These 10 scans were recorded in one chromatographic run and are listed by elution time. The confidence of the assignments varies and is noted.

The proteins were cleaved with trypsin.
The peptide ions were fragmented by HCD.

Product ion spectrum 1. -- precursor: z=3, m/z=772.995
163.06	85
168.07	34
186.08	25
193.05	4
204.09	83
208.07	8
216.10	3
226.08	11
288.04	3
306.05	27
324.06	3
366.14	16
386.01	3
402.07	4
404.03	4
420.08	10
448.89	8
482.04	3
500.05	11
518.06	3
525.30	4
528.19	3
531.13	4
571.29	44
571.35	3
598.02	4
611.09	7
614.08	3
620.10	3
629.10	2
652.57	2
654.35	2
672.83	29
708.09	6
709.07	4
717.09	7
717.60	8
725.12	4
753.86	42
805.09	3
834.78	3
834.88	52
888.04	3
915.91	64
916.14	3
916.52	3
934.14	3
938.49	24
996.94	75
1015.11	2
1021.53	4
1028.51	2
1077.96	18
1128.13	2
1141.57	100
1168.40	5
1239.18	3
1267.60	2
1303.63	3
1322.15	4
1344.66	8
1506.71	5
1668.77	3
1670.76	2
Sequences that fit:
#1 GIN(HexNAc2Hex6)ESYKK	0.90
Theoretical neutral mass: 2315.9626 Da
Matched intensity: 59%
Bond coverage: 2 of 7
Observed mass: 2315.963 Da
Ion assignments:
ion	m/z
Y1	1141.57
HexNAc	204.09
Y5²⁺	915.91
Y4²⁺	834.88
Y1²⁺	571.29
Y3²⁺	753.86
HexNAc-2H2O	168.07
Y2²⁺	672.83
HexNAc-H2O	186.08
Y0	938.49
HexHexNAc	366.14
Y2	1344.66
Y2³⁺	448.89
Y3	1506.71
y4	525.30
Hex2HexNAc	528.19
Y4	1668.77
y5	654.35

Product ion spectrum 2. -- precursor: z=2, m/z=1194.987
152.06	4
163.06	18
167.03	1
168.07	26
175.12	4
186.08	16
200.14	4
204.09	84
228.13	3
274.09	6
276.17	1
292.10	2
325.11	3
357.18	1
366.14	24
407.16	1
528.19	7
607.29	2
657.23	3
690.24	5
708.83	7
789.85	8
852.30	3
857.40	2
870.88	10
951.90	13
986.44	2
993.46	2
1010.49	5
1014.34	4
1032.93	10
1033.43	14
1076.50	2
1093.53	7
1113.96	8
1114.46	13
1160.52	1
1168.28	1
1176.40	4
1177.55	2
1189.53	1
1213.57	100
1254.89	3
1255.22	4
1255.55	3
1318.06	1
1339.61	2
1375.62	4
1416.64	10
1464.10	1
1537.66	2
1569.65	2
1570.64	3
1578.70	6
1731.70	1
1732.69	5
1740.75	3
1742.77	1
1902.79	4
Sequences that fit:
#1 NIETNYTR, glycosylated (about 1378 Da of glycan, composition uncertain)	0.90
Observed mass: 2387.959 Da
Ion assignments:
ion	m/z
Y1	1213.57
HexNAc	204.09
HexNAc-2H2O	168.07
HexHexNAc	366.14
HexNAc-H2O	186.08
Y5²⁺	951.90
Y2	1416.64
Y4²⁺	870.88
Y3²⁺	789.85
Y2²⁺	708.83
Hex2HexNAc	528.19
Y3	1578.70
Y0	1010.49
Y5	1902.79
a2	200.14
y1	175.12
b2	228.13
Y4	1740.75
Y1²⁺	607.29
b3	357.18
y2	276.17

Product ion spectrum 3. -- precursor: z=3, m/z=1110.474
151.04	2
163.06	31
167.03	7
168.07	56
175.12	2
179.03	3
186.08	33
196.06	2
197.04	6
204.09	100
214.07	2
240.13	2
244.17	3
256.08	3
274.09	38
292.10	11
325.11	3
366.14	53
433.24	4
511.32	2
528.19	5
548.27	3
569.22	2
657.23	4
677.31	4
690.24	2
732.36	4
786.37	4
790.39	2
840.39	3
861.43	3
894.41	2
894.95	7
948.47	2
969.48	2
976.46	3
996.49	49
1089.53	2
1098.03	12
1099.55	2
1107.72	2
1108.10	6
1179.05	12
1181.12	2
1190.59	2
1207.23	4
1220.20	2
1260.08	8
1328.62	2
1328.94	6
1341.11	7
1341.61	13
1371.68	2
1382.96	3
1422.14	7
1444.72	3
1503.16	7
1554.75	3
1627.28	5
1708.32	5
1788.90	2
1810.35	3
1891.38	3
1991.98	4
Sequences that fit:
#1 KQLNDTLDAIEDGTQK carrying about 1541 Da of N-glycan of unsettled composition	0.90
Observed mass: 3328.400 Da
Ion assignments:
ion	m/z
HexNAc	204.09
HexNAc-2H2O	168.07
HexHexNAc	366.14
Y1²⁺	996.49
HexNAc-H2O	186.08
Y5²⁺ isotope	1341.61
Y3²⁺	1179.05
Y2²⁺	1098.03
Y4²⁺	1260.08
Y5²⁺	1341.11
Y0²⁺	894.95
Hex2HexNAc	528.19
Y3³⁺	786.37
Y2³⁺	732.36
Y1	1991.98
y4	433.24
y6	677.31
y8	861.43
y9	976.46
y5	548.27
Y4³⁺	840.39
Y0	1788.90
y7	790.39
b2-NH3	240.13
y10	1089.53
Y5³⁺	894.41
y11	1190.59

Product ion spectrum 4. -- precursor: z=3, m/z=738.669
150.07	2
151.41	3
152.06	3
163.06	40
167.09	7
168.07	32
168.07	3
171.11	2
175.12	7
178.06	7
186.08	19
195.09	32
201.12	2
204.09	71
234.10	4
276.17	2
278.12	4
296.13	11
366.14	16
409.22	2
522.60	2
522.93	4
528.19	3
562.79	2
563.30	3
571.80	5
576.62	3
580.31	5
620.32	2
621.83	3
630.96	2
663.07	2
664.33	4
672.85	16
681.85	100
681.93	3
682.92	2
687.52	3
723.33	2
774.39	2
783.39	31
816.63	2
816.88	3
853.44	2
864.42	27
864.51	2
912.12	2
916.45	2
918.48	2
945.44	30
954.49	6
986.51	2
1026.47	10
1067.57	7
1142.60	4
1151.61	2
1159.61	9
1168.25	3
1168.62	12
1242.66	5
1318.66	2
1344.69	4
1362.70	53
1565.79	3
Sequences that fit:
#1 GHTLTLN(HexNAc2Hex4)FTR	0.90
Theoretical neutral mass: 2212.9846 Da
Matched intensity: 72%
Bond coverage: 5 of 9
Observed mass: 2212.985 Da
Ion assignments:
ion	m/z
Y1²⁺	681.85
HexNAc	204.09
Y1	1362.70
b2	195.09
HexNAc-2H2O	168.07
Y2²⁺	783.39
Y4²⁺	945.44
Y3²⁺	864.42
HexNAc-H2O	186.08
HexHexNAc	366.14
b3	296.13
Y5²⁺	1026.47
Y0	1159.61
a2	167.09
y1	175.12
Y0²⁺	580.31
b3-H2O	278.12
Y2	1565.79
Hex2HexNAc	528.19
Y3³⁺	576.62
y2	276.17
b4	409.22
Y2³⁺	522.60

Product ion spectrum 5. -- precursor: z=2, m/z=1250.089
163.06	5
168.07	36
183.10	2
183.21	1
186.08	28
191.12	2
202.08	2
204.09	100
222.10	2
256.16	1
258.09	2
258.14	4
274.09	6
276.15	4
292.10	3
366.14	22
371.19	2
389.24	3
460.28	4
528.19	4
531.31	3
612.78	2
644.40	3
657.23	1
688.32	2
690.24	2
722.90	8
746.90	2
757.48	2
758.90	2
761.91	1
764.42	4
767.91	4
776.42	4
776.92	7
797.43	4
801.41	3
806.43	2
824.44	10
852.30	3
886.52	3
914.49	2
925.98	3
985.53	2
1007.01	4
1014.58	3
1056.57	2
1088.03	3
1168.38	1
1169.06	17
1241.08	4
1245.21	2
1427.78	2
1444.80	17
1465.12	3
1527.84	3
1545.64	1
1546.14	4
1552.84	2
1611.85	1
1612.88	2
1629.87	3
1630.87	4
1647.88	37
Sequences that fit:
#1 NSTKQEILAALEK carrying about 1054 Da of N-glycan of unsettled composition	0.90
Observed mass: 2498.163 Da
Ion assignments:
ion	m/z
HexNAc	204.09
Y1	1647.88
HexNAc-2H2O	168.07
HexNAc-H2O	186.08
HexHexNAc	366.14
Y0	1444.80
Y5²⁺	1169.06
Y1²⁺	824.44
Y0²⁺	722.90
Y3²⁺	1007.01
Hex2HexNAc	528.19
y4	460.28
y2	276.15
y2-H2O	258.14
y6	644.40
y9	1014.58
y3	389.24
y5	531.31
Y4²⁺	1088.03
Y2²⁺	925.98
y8	886.52
b7	801.41
y7	757.48
b9	985.53
b6	688.32
b10	1056.57
b8	914.49
int(QEI)	371.19
b2	202.08
int(LAA)	256.16

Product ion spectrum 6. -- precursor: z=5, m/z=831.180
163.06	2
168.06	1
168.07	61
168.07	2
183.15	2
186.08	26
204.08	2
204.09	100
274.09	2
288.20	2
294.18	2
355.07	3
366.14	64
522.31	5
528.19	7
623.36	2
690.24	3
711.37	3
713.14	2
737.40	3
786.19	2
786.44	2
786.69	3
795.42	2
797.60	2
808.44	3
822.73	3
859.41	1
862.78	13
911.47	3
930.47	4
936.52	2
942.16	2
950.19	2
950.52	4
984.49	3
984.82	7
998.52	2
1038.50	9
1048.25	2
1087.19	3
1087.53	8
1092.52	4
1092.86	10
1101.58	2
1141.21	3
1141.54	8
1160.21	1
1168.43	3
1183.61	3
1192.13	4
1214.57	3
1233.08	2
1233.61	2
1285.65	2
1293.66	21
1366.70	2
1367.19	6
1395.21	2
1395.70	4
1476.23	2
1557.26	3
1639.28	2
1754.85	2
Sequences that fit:
#1 LGLSFNSISAVDN(HexNAc4Hex5Fuc1)GSLANTPHLR	0.90
Theoretical neutral mass: 4150.8687 Da
Matched intensity: 79%
Bond coverage: 5 of 22
Observed mass: 4150.864 Da
Ion assignments:
ion	m/z
HexNAc	204.09
HexHexNAc	366.14
HexNAc-2H2O	168.07
HexNAc-H2O	186.08
Y1²⁺	1293.66
Y1³⁺	862.78
Y5³⁺ isotope	1092.86
Y4³⁺	1038.50
Y3³⁺ isotope	984.82
Hex2HexNAc	528.19
Y1+Fuc²⁺ isotope	1367.19
y4	522.31
Y0²⁺	1192.13
Y5³⁺	1092.52
Y2³⁺	930.47
Y3³⁺	984.49
Y4²⁺	1557.26
y7	808.44
Y1+Fuc³⁺	911.47
y6	737.40
y5	623.36
Y2²⁺	1395.21
Y1+Fuc²⁺	1366.70
Y3²⁺	1476.23
y2	288.20

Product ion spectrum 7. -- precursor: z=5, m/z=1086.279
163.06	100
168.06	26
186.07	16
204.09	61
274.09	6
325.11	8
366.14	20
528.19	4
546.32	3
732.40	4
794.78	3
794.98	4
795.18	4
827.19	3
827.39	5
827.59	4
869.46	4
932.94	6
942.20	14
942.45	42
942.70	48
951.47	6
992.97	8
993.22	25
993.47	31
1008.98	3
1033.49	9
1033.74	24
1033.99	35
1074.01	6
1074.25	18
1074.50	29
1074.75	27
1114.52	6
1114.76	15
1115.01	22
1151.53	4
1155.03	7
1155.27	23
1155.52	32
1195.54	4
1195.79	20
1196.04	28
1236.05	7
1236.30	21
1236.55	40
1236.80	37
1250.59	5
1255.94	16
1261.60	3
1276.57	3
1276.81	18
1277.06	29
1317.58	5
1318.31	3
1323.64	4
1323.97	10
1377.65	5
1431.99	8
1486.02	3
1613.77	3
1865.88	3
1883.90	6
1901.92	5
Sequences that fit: unidentified
Observed mass: 5426.359 Da

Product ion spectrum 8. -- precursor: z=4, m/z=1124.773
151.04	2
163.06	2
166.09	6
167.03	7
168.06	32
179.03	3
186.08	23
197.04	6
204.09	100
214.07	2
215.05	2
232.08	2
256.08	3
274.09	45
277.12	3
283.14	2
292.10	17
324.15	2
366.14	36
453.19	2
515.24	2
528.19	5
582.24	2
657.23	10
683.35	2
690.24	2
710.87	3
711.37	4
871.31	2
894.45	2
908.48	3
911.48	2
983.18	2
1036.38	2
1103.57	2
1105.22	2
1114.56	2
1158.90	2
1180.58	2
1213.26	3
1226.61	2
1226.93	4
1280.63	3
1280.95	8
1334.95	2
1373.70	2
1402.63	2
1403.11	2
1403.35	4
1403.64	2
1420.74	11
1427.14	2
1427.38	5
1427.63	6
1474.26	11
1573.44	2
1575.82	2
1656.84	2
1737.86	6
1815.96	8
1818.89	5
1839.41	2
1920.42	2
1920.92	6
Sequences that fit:
#1 IADTN(HexNAc4Hex4NeuAc1)ITSIPQGLPPSLTELHLDGNK	0.90
Theoretical neutral mass: 4495.0634 Da
Matched intensity: 74%
Bond coverage: 4 of 25
Observed mass: 4495.063 Da
Ion assignments:
ion	m/z
HexNAc	204.09
NeuAc-H2O	274.09
HexHexNAc	366.14
HexNAc-2H2O	168.06
HexNAc-H2O	186.08
NeuAc	292.10
y13	1420.74
Y1²⁺	1474.26
HexHexNAcNeuAc	657.23
y17	1815.96
Y4²⁺	1737.86
Y5²⁺	1818.89
Hex2HexNAc	528.19
y13²⁺ isotope	711.37
y13²⁺	710.87
y17²⁺	908.48
Y4³⁺	1158.90
Y3²⁺	1656.84
y6	683.35
int(PQG)	283.14
b9-H2O	911.48
b5	515.24
Y1³⁺	983.18

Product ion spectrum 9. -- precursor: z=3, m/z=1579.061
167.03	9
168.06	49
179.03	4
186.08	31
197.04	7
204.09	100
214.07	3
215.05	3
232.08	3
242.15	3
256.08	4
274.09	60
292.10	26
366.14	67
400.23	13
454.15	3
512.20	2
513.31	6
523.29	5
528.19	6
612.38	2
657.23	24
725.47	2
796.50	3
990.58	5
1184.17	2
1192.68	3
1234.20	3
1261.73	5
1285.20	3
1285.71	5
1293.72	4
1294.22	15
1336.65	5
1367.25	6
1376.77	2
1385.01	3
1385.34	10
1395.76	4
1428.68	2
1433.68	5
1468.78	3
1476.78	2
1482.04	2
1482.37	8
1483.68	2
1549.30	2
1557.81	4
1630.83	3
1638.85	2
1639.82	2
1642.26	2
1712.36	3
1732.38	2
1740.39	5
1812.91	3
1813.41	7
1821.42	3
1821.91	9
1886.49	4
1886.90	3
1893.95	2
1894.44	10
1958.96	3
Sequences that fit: no confident match
Observed mass: 4734.161 Da

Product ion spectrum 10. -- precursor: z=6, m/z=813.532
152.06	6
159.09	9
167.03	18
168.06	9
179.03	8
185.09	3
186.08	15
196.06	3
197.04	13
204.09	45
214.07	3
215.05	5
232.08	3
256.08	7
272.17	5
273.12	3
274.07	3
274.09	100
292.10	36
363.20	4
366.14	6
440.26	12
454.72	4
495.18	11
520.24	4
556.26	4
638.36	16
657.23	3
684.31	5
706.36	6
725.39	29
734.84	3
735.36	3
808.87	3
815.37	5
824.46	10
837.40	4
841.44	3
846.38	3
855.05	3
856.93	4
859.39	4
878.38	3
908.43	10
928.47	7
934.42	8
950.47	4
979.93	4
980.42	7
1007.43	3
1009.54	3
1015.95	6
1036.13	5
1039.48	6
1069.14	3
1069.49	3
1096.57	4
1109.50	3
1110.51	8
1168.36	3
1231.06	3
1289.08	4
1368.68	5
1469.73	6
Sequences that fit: unidentified
Observed mass: 4875.148 Da